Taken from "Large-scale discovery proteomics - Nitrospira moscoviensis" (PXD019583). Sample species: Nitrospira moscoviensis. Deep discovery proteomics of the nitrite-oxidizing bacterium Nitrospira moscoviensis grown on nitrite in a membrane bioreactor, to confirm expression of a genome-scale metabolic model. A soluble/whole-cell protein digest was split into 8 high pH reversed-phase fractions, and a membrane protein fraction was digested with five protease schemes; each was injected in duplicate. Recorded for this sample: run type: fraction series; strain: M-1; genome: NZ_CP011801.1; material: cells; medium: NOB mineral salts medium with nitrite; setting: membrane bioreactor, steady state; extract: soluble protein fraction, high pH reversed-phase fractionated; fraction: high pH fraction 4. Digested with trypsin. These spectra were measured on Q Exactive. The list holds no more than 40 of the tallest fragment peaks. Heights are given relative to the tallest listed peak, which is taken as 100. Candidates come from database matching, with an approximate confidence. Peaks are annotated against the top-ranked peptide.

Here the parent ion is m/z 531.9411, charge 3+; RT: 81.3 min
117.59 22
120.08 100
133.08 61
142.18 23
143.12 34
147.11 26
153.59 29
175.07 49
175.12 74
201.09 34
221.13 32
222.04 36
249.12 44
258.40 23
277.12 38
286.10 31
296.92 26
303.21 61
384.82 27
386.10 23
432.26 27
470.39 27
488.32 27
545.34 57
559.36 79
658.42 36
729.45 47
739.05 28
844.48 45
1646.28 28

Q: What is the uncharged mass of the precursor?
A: With 1.00728 as the proton mass, (m/z − 1.00728) × 3 = 1592.801 Da.

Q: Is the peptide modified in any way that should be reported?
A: None to report.

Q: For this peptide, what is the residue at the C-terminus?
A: R (arginine).

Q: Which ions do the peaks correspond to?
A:
* 175.12 = y1 +R
* 303.21 = y2 +K
* 432.26 = y3 +E
* 545.34 = y4 +L
* 658.42 = y5 +L
* 729.45 = y6 +A
* 844.48 = y7 +D
* 286.10 = b3-H2O
* 175.07 = a2
* 201.09 = int. EA
* 221.13 = int. TF-CO
* 249.12 = int. TF
* 277.12 = int. FE
* 120.08 = F immonium

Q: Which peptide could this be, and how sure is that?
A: DSTFEAVDALLEKR - 0.99

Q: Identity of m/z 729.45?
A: At m/z 729.45: y6, corresponding to the last 6 residues (ALLEKR), charge 1+.